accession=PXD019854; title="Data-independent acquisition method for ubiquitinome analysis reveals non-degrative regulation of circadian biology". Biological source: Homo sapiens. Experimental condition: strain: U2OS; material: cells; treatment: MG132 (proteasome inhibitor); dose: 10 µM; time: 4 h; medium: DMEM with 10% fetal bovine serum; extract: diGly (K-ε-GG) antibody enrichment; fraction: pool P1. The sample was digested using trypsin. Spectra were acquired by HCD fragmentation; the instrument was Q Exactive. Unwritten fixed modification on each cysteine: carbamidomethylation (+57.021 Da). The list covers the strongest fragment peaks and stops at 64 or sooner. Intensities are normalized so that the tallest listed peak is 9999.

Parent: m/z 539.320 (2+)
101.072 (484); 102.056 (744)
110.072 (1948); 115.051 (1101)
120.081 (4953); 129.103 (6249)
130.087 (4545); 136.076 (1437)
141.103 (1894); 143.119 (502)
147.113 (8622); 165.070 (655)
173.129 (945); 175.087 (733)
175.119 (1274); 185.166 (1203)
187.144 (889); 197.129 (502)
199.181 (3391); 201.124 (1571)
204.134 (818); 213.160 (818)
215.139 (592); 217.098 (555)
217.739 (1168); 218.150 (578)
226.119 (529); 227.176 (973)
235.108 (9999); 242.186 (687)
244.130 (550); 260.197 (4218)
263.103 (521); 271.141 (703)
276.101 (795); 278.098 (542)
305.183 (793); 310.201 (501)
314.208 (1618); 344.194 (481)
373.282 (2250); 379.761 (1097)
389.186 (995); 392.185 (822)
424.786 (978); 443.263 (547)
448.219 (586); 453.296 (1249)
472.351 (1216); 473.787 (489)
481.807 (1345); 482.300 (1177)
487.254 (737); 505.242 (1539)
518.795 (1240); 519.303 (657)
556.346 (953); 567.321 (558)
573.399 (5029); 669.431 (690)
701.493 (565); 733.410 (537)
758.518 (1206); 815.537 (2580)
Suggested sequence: DFK(+114.04)TVIIK [confident]
Modifications: a diglycine remnant of ubiquitin on K3 | Intensity explained: 66% | Protein: Sorting nexin-2 (SNX2, O60749) | Position in protein: 485-492 | Neutral mass: 1076.625 Da | Residues whose order the peaks leave open: none
What each peak is: {"immonium F": 120.081, "y1-18": 129.103, "y1-17": 130.087, "y1": 147.113, "int(TV-28)": 173.129, "int(VI-28)": 185.166, "int(II-28)": 199.181, "int(TV)": 201.124, "int(VI)": 213.160, "int(II)": 227.176, "a2": 235.108, "y2-18": 242.186, "y2": 260.197, "b2": 263.103, "int(TVI)": 314.208, "int(K(+114.04)T)": 344.194, "y3": 373.282, "int(K(+114.04)TV)": 443.263, "y4": 472.351, "y7^2": 481.807, "b3": 505.242, "int(K(+114.04)TVI)": 556.346, "y5": 573.399, "y6": 815.537}